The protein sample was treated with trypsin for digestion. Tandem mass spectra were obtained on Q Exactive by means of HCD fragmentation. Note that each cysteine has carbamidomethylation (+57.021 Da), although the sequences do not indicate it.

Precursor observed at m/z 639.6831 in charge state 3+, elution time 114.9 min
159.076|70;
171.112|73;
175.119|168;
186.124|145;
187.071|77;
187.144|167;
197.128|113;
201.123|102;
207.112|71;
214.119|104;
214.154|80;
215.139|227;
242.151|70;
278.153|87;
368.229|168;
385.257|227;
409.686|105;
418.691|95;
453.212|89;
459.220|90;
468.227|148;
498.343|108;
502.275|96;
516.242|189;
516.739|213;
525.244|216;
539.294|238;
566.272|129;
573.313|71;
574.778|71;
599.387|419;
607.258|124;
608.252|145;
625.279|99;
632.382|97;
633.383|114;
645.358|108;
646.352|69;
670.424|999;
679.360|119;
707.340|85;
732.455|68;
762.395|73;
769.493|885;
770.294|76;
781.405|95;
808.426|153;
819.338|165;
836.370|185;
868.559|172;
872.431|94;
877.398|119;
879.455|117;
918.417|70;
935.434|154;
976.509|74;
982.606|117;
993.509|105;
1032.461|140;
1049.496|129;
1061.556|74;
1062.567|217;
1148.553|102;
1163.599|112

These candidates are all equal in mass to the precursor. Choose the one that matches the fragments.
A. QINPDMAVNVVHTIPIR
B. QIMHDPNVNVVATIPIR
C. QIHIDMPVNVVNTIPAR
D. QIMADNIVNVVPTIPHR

B, i.e. QIMHDPNVNVVATIPIR. b and y ion matches: 5 for A, 18 for B, 2 for C and 2 for D.

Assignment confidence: very strong
Fragment annotation: 171.112 (VA internal), 175.119 (y1), 186.124 (NV-CO internal), 187.144 (TI-CO internal), 197.128 (TI-H2O internal), 214.119 (NV internal), 214.154 (a2), 215.139 (TI internal), 242.151 (b2), 368.229 (y3-NH3), 385.257 (y3), 409.686 (b7-H2O++), 418.691 (b7++), 459.220 (b8-H2O++), 468.227 (b8++), 498.343 (y4), 516.242 (b9-H2O++), 516.739 (b9-NH3++), 525.244 (b9++), 566.272 (b10-NH3++), 574.778 (b10++), 599.387 (y5), 607.258 (b5-H2O), 608.252 (b5-NH3), 625.279 (b5), 670.424 (y6), 769.493 (y7), 819.338 (b7-NH3), 836.370 (b7), 868.559 (y8), 918.417 (b8-NH3), 935.434 (b8), 982.606 (y9), 1032.461 (b9-NH3), 1049.496 (b9), 1148.553 (b10)